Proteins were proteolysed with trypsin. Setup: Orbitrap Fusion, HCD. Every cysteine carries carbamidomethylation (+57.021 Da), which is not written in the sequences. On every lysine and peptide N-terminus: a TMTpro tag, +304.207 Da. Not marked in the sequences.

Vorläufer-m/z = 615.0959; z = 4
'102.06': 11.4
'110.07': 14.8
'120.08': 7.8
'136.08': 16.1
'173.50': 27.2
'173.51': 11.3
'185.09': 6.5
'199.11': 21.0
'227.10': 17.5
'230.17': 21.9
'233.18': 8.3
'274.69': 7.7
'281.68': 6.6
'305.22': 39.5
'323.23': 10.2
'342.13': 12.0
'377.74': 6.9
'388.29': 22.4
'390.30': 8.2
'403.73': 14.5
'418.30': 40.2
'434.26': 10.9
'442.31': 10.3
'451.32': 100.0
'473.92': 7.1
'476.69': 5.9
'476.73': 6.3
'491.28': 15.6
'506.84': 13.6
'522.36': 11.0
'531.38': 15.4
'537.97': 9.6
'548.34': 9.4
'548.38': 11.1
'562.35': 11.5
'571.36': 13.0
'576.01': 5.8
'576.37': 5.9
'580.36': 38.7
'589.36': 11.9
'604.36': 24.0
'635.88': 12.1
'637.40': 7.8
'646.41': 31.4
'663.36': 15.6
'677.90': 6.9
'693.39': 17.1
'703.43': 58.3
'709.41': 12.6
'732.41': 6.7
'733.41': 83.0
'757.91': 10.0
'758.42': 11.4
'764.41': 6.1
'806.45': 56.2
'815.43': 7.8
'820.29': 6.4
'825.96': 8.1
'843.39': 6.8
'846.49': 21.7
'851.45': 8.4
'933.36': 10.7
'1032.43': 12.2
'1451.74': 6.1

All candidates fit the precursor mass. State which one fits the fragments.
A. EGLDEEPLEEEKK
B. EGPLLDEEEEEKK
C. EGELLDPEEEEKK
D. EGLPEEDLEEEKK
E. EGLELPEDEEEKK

E, i.e. EGLELPEDEEEKK. How many b and y ions does each candidate match? 8 for A, 7 for B, 11 for C, 8 for D and 13 for E.

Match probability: 99%
Peak identities:
102.06 → imm. E
305.22 → intact tag
342.13 → PED internal
434.26 → b1
442.31 → y2++
451.32 → y1
491.28 → b2
506.84 → y3++
537.97 → y8+++
562.35 → y4-H2O++
571.36 → y4++
576.37 → a3
604.36 → b3
635.88 → y5++
693.39 → y6++
733.41 → b4
757.91 → y7++
758.42 → y7++ M+1
846.49 → b5